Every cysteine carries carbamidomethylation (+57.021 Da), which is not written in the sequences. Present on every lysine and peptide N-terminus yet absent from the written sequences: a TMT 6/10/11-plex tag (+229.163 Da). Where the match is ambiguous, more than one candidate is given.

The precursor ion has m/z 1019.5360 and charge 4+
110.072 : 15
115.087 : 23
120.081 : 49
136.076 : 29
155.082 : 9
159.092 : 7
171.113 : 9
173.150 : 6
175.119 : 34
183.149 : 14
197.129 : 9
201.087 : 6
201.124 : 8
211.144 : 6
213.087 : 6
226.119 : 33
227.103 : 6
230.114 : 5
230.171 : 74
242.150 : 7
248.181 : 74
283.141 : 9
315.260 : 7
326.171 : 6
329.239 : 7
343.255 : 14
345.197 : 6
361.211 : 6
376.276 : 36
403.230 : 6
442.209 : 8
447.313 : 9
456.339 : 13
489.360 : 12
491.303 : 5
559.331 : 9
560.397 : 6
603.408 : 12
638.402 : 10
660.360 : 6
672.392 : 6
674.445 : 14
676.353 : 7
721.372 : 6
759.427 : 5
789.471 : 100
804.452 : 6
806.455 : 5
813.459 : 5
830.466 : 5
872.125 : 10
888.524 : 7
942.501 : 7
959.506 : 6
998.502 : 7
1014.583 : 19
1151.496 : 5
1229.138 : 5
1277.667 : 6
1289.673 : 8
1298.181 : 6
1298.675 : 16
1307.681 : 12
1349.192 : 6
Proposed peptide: ILFADPQFSITPGQAAVWYDGDRLLGGGLIDRVER, high
Mods: only the fixed ones; Precursor mass error: -9.3 ppm; Matched intensity: 49%; Bond coverage: 10 of 34; Observed mass: 4074.115 Da
Matched peaks: Imm-F at 120.08, Imm-Y at 136.08, Imm-W at 159.09, y1+ at 175.12, tag ion at 230.17, AAV internal at 242.15, PGQ internal at 283.14, a1+ at 315.26, b1+ at 343.26, y3+ at 403.23, b2+ at 456.34, y4+ at 559.33, b3+ at 603.41, b4+ at 674.45, b5+ at 789.47, y15-H2O++ at 804.45, y15++ at 813.46, b7+ at 1014.58, y24-H2O++ at 1298.18, y24-NH3++ at 1298.68, y25-NH3++ at 1349.19

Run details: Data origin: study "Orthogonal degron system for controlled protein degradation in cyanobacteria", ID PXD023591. Sample species: Synechococcus elongatus PCC 7942 = FACHB-805. Protease used: trypsin.